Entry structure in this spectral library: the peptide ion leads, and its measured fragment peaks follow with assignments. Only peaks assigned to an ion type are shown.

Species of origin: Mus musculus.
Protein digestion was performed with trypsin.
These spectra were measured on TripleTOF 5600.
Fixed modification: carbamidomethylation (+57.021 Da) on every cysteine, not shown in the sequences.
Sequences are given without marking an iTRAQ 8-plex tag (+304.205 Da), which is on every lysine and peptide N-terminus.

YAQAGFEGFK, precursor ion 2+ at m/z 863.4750
1258.650   35 y9
1187.650   19 y8
1071.521   29 b7
1059.576   52 y7
988.550   42 y6
942.500   19 b6
914.508   20 y5-NH3
795.427   33 b5
784.442   22 y4
738.407   54 b4
667.374   70 b3
655.410   41 y3
539.320   40 b2
468.273   100 b1
451.318   99 y1
440.272   23 a1
305.210   51 intact tag
Certainty: 99%

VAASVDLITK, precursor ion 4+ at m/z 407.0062
847.485   44 b6
714.441   4 b5-H2O
665.447   7 y3
633.382   26 b4
615.377   37 b4-H2O
605.388   4 a4
552.364   65 y2
546.355   35 b3
518.357   4 a3
475.317   52 b2
451.316   50 y1
404.280   100 b1
376.286   18 a1
305.212   60 intact tag
215.104   8 int. VD
187.108   21 int. SV
159.113   33 int. SV-CO
143.081   6 int. AA
Certainty: 99%